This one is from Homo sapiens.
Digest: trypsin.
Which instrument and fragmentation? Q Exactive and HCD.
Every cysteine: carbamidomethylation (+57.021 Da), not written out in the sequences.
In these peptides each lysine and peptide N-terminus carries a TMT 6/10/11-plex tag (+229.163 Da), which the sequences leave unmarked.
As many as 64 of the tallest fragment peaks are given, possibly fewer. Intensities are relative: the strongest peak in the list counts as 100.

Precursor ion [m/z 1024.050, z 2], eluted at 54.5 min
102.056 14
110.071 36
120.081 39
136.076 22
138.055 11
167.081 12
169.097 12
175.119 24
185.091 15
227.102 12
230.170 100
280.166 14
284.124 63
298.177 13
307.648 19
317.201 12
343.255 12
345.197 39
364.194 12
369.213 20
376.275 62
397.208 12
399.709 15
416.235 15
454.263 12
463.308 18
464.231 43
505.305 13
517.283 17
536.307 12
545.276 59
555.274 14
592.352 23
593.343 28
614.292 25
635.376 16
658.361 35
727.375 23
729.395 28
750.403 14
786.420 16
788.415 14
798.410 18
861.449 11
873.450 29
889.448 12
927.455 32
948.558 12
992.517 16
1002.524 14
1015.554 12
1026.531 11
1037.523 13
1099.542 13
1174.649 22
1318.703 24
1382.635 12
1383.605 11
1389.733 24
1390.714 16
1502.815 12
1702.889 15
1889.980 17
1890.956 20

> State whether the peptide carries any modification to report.
None to report.

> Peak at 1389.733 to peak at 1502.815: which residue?
The difference is 113.082, which corresponds to leucine or isoleucine (L/I), residue mass 113.084.

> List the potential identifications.
DAELAGSPELLEFLGTR (99%)

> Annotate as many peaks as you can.
175.119 is y1, 593.343 is y5, 948.558 is y8, 1174.649 is y10, 1318.703 is y12, 1389.733 is y13, 1502.815 is y14, 1702.889 is y16, 345.197 is b1, 416.235 is b2, 545.276 is b3, 658.361 is b4, 729.395 is b5, 786.420 is b6, 873.450 is b7, 1099.542 is b9, 317.201 is a1, 517.283 is a3, 102.056 is imm E, 120.081 is imm F, 230.170 is cleaved tag